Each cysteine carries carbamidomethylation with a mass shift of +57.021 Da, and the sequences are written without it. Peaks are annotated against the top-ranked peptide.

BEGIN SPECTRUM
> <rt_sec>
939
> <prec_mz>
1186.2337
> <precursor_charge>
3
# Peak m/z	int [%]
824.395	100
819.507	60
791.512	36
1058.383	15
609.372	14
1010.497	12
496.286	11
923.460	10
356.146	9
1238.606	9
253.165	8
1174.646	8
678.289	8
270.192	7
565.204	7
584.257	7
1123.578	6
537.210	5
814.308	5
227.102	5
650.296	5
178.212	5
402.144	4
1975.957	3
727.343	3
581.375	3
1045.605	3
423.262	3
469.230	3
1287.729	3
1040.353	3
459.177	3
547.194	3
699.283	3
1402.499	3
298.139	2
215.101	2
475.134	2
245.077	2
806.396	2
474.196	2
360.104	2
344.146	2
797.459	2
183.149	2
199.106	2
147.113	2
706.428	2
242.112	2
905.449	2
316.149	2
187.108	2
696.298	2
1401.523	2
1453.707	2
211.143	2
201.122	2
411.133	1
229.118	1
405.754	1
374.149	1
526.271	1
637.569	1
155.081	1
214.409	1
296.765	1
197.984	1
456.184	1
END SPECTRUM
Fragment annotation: {"y1+": 147.11, "y3+": 423.26, "y6+": 727.34, "y7+": 824.40, "y8+": 923.46, "y9+": 1010.50, "y10+": 1123.58, "y11+": 1238.61, "b2+": 270.19, "b4+": 496.29, "b5+": 609.37, "b6+": 706.43, "b7+": 819.51, "b9+": 1045.61, "b10+": 1174.65, "b11+": 1287.73, "b17+": 1975.96, "y8-H2O+": 905.45, "b2-NH3+": 253.17, "a5+": 581.38, "a7+": 791.51, "internal PG": 155.08, "internal IP-CO": 183.15, "internal SV": 187.11, "internal PE-CO": 199.11, "internal LS": 201.12, "internal IP": 211.14, "internal DV": 215.10, "internal PE": 227.10, "internal LD": 229.12, "internal PGS": 242.11, "internal DE": 245.08, "internal DLS-H2O": 298.14, "internal DLS": 316.15, "internal LDD": 344.15, "internal PEE": 356.15, "internal DDE": 360.10, "internal PGSC": 402.14, "internal SCY": 411.13, "internal IPEE": 469.23, "internal DDDE": 475.13, "internal PGSCY": 565.20, "internal PEELD": 584.26, "internal PGSCYL": 678.29, "internal PEELDD": 699.28}
Rank 1: IRPEIPIPEELDDDEDVEDVDLSVPGSCYLK
ID confidence: 99%
Calculated mass: 3555.6814 Da
Matched intensity: 85%
Bond coverage: 17 of 30
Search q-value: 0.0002
Measured neutral mass: 3555.679 Da

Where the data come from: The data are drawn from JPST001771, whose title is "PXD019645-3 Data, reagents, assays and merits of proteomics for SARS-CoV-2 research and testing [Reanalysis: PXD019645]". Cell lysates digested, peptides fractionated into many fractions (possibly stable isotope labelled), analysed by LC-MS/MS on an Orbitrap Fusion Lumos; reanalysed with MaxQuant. Sample conditions: material: cells. Digestion of the proteins employed trypsin. Mass spectrometer used: Orbitrap Fusion Lumos.